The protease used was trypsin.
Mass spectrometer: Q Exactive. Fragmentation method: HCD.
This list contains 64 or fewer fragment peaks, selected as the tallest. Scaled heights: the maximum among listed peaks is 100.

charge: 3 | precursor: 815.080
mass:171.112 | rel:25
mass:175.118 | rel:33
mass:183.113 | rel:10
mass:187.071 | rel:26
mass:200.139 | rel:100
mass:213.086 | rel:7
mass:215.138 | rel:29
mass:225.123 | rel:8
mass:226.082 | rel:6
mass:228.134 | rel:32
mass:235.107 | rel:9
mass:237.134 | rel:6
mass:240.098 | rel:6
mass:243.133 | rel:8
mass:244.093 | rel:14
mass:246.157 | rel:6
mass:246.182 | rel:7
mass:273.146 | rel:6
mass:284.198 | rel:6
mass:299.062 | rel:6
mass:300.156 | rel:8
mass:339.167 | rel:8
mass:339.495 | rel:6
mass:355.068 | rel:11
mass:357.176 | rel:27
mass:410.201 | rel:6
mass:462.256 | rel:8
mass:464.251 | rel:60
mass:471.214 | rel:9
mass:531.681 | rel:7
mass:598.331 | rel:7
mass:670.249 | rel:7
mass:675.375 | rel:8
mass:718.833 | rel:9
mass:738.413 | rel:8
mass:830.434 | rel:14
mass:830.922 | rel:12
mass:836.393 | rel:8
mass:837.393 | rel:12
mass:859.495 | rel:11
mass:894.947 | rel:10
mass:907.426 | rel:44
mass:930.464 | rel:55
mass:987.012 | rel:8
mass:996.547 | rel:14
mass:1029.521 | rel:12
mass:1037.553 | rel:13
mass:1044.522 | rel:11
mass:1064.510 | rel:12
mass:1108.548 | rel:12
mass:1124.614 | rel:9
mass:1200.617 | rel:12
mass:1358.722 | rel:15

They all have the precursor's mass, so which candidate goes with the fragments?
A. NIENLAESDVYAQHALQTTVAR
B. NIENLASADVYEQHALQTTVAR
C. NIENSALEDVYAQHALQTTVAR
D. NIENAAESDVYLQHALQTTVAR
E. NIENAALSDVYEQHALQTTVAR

Answer: A
Matched b and y ion counts: 16 for A, 13 for B, 13 for C, 11 for D and 11 for E.

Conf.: high
Peak assignments: y1+ (175.12), y2+ (246.16), y6+ (675.38), y8+ (859.50), y9+ (996.55), y10+ (1124.61), y11++ (598.33), y12+ (1358.72), y15++ (830.43), y16++ (894.95), y17++ (930.46), y18++ (987.01), y20++ (1108.55), b2+ (228.13), b3+ (357.18), b4+ (471.21), b3-H2O+ (339.17), a2+ (200.14), internal VA (171.11), internal IE-CO (215.14), internal IE-H2O (225.12), internal EN-H2O (226.08), internal YA (235.11), internal IE (243.13), internal EN (244.09)